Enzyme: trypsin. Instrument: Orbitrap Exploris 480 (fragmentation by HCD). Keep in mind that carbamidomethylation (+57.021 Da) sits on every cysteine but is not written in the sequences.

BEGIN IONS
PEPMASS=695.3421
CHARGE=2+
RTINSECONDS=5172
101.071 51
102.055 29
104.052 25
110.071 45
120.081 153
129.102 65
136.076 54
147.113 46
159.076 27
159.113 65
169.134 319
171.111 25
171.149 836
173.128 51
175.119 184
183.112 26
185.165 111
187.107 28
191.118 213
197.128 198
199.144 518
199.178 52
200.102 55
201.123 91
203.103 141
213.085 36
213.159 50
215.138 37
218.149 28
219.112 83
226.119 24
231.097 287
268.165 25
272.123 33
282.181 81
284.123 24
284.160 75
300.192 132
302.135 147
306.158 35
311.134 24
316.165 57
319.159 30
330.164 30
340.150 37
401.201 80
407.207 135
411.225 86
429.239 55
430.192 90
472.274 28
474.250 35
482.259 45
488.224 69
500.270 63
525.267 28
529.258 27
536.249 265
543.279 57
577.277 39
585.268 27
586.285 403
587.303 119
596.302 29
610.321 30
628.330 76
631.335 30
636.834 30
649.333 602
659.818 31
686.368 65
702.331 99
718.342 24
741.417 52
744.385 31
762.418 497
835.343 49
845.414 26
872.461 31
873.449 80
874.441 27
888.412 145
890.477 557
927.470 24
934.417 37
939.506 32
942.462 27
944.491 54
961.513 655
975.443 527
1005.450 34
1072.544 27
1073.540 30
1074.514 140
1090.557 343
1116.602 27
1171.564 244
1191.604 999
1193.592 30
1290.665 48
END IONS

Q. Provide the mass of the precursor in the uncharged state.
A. Neutral mass = 2 × (m/z − 1.00728) = 1388.670 Da.

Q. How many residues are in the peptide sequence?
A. 11 residues long.

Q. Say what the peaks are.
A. 101.071 (Q immonium); 110.071 (H immonium); 120.081 (F immonium); 175.119 (y1); 191.118 (a2); 219.112 (b2); 284.160 (internal PVS); 316.165 (b3); 488.224 (y7++); 577.277 (y9-H2O++); 585.268 (internal PVSWD); 586.285 (y9++); 587.303 (y4); 659.818 (y10++); 702.331 (y5); 888.412 (y6); 975.443 (y7); 1074.514 (y8); 1171.564 (y9)

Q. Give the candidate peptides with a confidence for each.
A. AFPVSWDQFHR
P(correct): 99%
Probably co-isolated: VVTEAQIIETMR, charge 2, m/z 695.37; its peaks: 199.144 (b2); 300.192 (b3); 306.158 (y2); 407.207 (y3); 500.270 (b5); 536.249 (y4); 628.330 (b6); 649.333 (y5); 741.417 (b7); 762.418 (y6); 890.477 (y7); 961.513 (y8); 1090.557 (y9); 1191.604 (y10); 1290.665 (y11)